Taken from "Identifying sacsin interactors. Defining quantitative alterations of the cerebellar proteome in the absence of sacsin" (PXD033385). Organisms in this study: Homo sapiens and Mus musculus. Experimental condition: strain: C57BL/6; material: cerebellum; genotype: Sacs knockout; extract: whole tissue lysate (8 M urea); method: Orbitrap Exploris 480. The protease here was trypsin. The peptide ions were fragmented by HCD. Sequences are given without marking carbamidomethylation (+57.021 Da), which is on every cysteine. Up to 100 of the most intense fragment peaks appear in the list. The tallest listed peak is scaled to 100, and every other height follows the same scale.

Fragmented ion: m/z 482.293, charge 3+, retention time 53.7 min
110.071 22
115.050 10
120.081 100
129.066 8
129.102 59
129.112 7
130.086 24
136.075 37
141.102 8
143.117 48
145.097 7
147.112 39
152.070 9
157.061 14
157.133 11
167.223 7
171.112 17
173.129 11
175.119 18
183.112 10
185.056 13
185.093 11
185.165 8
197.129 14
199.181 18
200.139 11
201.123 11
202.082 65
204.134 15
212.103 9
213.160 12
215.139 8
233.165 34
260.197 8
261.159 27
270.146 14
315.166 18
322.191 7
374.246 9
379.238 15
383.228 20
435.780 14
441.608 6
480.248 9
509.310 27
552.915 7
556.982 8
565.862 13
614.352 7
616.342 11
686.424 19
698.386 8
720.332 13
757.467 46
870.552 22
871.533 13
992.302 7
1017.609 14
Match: SNLIFLAGNRVLK - very strong
PTMs: none
Calculated monoisotopic mass: 1443.8562 Da
Intensity explained: 57%
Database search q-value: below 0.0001
Ions assigned:
* 147.112 = y1
* 260.197 = y2
* 686.424 = y6
* 757.467 = y7
* 379.238 = y7^2
* 870.552 = y8
* 435.780 = y8^2
* 1017.609 = y9
* 509.310 = y9^2
* 565.862 = y10^2
* 202.082 = b2
* 315.166 = b3
* 129.102 = y1-18
* 130.086 = y1-17
* 185.056 = b2-17
* 129.066 = internal-AG
* 185.165 = internal-VL-28
* 213.160 = internal-VL
* 233.165 = internal-IF-28
* 261.159 = internal-IF
* 374.246 = internal-LIF
* 120.081 = Imm-F
* 129.112 = Imm-R